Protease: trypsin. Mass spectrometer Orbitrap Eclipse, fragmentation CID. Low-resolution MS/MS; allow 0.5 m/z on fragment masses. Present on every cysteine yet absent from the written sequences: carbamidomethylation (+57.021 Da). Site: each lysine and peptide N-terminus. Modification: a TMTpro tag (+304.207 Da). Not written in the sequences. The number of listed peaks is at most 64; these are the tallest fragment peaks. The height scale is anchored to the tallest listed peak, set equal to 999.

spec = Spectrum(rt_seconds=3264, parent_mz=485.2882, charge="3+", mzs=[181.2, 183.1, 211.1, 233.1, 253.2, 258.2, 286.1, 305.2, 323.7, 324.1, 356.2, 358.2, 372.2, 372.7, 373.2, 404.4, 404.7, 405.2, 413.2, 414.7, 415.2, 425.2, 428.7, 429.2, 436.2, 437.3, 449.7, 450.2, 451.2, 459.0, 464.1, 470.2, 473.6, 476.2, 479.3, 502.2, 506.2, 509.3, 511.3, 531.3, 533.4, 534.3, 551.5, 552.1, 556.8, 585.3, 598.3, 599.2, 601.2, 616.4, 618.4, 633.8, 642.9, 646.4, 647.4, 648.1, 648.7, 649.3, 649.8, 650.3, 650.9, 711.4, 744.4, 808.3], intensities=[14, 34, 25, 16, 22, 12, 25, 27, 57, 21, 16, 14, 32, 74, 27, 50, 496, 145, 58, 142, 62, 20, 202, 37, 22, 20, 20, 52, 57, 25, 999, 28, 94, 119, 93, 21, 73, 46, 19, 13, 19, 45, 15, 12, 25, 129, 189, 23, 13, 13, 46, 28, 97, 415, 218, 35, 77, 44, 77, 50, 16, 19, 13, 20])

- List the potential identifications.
  1. GFHPIM(ox)K, probability 0.99

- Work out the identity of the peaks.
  {"372.2": "b4²⁺", "404.7": "y4²⁺", "428.7": "b5²⁺", "451.2": "y1", "473.6": "y5²⁺", "479.3": "parent-H2O³⁺", "502.2": "b6²⁺", "509.3": "b2", "598.3": "y2", "599.2": "y2 isotope", "618.4": "a3", "646.4": "b3", "647.4": "b3 isotope"}

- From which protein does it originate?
  Maltose/maltodextrin ABC transporter, substrate binding periplasmic protein MalE (KY5_2223, A0A291Q685), residues 371 to 377.

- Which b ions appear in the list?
  b2, b3, b4, b5 and b6.